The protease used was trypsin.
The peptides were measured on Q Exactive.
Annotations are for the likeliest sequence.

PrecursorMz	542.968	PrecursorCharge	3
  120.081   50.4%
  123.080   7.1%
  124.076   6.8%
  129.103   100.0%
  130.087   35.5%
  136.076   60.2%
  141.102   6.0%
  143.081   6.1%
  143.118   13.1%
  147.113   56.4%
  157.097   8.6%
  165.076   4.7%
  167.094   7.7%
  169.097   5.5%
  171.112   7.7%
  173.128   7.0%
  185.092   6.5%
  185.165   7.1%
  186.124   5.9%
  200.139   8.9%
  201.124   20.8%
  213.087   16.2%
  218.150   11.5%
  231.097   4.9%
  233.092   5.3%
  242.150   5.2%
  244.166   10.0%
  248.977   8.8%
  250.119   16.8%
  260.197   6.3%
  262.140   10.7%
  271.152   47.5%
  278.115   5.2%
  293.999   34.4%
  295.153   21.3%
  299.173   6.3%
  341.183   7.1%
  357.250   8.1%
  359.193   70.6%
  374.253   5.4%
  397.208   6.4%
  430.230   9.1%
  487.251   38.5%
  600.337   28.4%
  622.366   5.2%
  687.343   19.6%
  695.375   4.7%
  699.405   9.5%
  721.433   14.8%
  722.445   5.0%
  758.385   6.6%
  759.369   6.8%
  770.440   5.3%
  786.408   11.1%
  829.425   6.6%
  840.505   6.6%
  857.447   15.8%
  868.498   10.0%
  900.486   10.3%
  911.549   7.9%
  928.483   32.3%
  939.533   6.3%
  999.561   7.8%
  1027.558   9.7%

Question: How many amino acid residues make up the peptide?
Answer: Its length is 17 residues.

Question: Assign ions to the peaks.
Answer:
147.113  y(1) +K
262.140  y(2) +D
359.193  y(3) +P
430.230  y(4) +A
487.251  y(5) +G
600.337  y(6) +L
699.405  y(7) +V
770.440  y(8) +A
157.097  b(2) +GV
687.343  b(7)
786.408  b(8) +V
857.447  b(9) +A
928.483  b(10) +A
1027.558  b(11) +V
130.087  y(1)-17
341.183  y(3)-18
129.103  a(2)
900.486  a(10)
999.561  a(11)
141.102  int AP-28
143.081  int AA
143.118  int VA-28
169.097  int AP
171.112  int VA
185.092  int PD-28
213.087  int PD
242.150  int VAA

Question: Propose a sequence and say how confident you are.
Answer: GVSTRADVAAVLGAPDK (firm, 99%)

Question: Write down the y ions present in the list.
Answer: y1, y2, y3, y4, y5, y6, y7 and y8.

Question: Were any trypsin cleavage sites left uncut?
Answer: 1, on the C-terminal side of R5.

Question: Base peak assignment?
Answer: Peak m/z 129.103 -> a(2): the first 2 residues (GV), charge 1+, minus CO.